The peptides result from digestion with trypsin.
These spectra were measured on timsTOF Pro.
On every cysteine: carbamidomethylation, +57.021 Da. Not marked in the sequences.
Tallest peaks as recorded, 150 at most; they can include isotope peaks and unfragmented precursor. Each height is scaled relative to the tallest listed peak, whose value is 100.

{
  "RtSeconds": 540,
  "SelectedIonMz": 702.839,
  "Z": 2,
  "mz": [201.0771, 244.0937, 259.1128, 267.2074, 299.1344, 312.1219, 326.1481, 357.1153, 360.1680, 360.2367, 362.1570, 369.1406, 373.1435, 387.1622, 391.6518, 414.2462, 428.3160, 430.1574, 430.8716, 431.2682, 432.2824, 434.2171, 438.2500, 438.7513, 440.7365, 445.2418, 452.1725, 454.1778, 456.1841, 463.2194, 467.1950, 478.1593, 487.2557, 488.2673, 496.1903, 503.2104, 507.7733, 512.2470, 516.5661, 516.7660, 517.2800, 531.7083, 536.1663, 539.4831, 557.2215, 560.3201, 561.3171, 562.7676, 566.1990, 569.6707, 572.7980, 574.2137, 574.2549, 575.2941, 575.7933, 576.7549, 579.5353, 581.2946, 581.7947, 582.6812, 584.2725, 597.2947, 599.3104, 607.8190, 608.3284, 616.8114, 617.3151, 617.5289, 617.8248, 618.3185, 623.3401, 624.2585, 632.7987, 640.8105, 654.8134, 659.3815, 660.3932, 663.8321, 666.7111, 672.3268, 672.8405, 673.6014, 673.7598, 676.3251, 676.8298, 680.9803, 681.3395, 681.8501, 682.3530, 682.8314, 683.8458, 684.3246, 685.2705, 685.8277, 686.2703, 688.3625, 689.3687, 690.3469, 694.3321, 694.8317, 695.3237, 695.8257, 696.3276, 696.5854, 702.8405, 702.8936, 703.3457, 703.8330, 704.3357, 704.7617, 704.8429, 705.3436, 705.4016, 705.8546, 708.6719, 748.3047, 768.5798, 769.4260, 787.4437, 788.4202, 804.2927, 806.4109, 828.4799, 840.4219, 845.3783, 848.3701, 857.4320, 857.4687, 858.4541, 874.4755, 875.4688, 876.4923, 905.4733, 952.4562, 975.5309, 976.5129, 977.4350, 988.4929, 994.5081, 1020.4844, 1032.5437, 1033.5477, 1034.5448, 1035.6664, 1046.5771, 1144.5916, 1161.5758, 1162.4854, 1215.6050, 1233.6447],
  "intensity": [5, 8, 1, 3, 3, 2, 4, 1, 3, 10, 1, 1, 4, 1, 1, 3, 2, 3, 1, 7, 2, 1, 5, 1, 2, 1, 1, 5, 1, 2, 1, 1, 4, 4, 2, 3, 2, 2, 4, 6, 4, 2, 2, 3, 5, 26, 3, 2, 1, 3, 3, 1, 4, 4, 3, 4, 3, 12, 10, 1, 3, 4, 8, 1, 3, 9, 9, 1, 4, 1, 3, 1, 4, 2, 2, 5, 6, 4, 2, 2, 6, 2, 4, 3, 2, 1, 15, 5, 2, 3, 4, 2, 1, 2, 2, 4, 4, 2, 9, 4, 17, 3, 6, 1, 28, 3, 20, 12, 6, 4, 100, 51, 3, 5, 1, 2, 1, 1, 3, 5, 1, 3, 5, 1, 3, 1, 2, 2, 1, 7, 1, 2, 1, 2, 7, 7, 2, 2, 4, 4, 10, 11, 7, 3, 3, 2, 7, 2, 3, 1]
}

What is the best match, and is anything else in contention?
[Carbamyl]-EAEGTSQVEAGKR - high, 85%; else anything else - very low, 15%

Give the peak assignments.
702.8405 (precursor++) | 560.3201 (y5+) | 703.3457 (precursor++ M+1) | 581.2946 (y11++) | 1033.5477 (y10+ M+1) | 581.7947 (y11++ M+1) | 1032.5437 (y10+) | 360.2367 (y3+) | 694.3321 (precursor-NH3++) | 617.3151 (y12++ M+1) | 616.8114 (y12++) | 244.0937 (b2+) | 431.2682 (y4+) | 874.4755 (y8+) | 1161.5758 (y11+) | 1034.5448 (y10+ M+2) | 975.5309 (y9+) | 516.7660 (y10++) | 659.3815 (y6+) | 488.2673 (y9++) | 694.8317 (precursor-NH3++ M+1) | 414.2462 (y4-NH3+) | 845.3783 (b8+) | 1215.6050 (y12-NH3+) | 430.1574 (b4+) | 787.4437 (y7+) | 507.7733 (y10-H2O++) | 857.4320 (y8-NH3+) | 769.4260 (y7-H2O+) | 607.8190 (y12-H2O++)

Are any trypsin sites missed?
1, C-terminal to K12.

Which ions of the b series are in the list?
b2, b4 and b8.

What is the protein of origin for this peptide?
Caldesmon 1 (CALD1, A0AC11AMB6), residues 514 to 526 (shared; other genes: 1).